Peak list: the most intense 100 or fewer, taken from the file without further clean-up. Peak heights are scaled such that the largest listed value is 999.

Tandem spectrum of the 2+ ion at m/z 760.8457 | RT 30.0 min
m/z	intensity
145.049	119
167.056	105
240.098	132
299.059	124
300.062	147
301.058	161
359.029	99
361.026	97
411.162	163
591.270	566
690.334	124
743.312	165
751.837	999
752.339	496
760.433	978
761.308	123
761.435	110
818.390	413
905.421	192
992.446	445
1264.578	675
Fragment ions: 240.098 [b2-NH3] | 411.162 [b5-NH3] | 591.270 [y6] | 690.334 [y7] | 751.837 [p-H2O²⁺] | 752.339 [p-H2O²⁺ isotope] | 818.390 [y9] | 905.421 [y10] | 992.446 [y11] | 1264.578 [y15]
Likeliest peptide: QQGGGTSSGAVGAGAC(cam)R (90%)
Mods: carbamidomethylation on C16
Monoisotopic mass: 1519.6798 Da
Precursor mass error: -1.9 ppm
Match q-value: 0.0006
Precursor neutral mass: 1519.677 Da
Order not fixed by the main ion series: G3-T6, G9-A10, G12-R17

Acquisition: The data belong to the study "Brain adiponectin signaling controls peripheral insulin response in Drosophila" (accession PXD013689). The analysed material came from Drosophila melanogaster. Experimental condition: material: whole larvae lysate; extract: anti-Myc immunoprecipitation. Enzyme used for proteolysis: trypsin. Acquisition was done on Q Exactive.